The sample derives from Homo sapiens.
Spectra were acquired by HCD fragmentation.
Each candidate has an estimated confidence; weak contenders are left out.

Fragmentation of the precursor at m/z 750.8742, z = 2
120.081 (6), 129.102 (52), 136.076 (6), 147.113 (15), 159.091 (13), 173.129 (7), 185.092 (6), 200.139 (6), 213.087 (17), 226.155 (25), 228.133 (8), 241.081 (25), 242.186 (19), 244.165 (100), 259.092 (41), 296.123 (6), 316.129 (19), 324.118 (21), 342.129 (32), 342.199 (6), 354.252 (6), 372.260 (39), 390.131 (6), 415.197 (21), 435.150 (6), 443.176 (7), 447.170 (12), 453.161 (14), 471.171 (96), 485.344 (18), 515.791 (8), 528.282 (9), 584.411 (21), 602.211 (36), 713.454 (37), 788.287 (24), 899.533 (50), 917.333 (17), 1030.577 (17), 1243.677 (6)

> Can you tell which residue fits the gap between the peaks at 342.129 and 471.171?
Delta = 129.042; match: glutamate (E) (residue mass 129.043).

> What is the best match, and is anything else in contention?
(-17.03)-QTEEMWEVLKPK
Confidence in the match: 99%
Other contenders: none

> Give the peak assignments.
147.11 → y1
244.17 → y2
372.26 → y3
485.34 → y4
584.41 → y5
713.45 → y6
899.53 → y7
1030.58 → y8
515.79 → y8^2
213.09 → b2
342.13 → b3
471.17 → b4
602.21 → b5
788.29 → b6
917.33 → b7
129.10 → y1-H2O
226.16 → y2-H2O
354.25 → y3-H2O
324.12 → b3-H2O
453.16 → b4-H2O
185.09 → a2
443.18 → a4
241.08 → internal-EE-H2O
242.19 → internal-LK
259.09 → internal-EE
316.13 → internal-WE
390.13 → internal-EEM
415.20 → internal-WEV
447.17 → internal-EMW
528.28 → internal-WEVL
159.09 → imm(W)

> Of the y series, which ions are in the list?
y1, y2, y3, y4, y5, y6, y7 and y8.